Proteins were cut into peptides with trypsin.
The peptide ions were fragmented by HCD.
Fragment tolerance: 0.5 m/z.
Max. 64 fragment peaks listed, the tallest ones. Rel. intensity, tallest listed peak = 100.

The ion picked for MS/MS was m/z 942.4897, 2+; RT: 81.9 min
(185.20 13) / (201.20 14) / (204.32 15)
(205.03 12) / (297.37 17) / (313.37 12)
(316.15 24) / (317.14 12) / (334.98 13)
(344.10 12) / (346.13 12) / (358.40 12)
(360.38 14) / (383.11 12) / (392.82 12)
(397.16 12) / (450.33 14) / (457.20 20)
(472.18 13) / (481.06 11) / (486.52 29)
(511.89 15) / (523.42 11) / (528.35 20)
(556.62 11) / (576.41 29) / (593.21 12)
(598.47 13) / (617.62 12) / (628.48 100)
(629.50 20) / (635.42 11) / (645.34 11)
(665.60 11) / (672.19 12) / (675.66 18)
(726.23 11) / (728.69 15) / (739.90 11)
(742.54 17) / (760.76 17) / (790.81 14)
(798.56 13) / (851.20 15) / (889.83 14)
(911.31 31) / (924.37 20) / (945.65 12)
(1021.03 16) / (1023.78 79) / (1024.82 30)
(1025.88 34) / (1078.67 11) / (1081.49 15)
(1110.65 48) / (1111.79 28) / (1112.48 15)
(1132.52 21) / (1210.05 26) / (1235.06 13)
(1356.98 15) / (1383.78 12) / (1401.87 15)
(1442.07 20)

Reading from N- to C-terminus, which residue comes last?
That is arginine (R).

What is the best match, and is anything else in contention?
SLDLVM[Oxidation]VSPQAVPPVC[Carbamidomethyl]R
Assignment confidence: confident, 99%
Lower-ranked matches: none

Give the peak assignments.
y5 at 628.48, y7 at 798.56, y9 at 1023.78, y10 at 1110.65, y12 at 1356.98, y13^2 at 728.69, b2 at 201.20, b3 at 316.15, b5 at 528.35, b6 at 675.66, y5 iso1 at 629.50, y9 iso1 at 1024.82, y10 iso1 at 1111.79

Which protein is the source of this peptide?
Translation initiation factor IF-3 (infC, Q9RSN7), residues 45 to 61.

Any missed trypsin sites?
No.

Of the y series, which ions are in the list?
y5, y7, y9, y10, y12 and y13.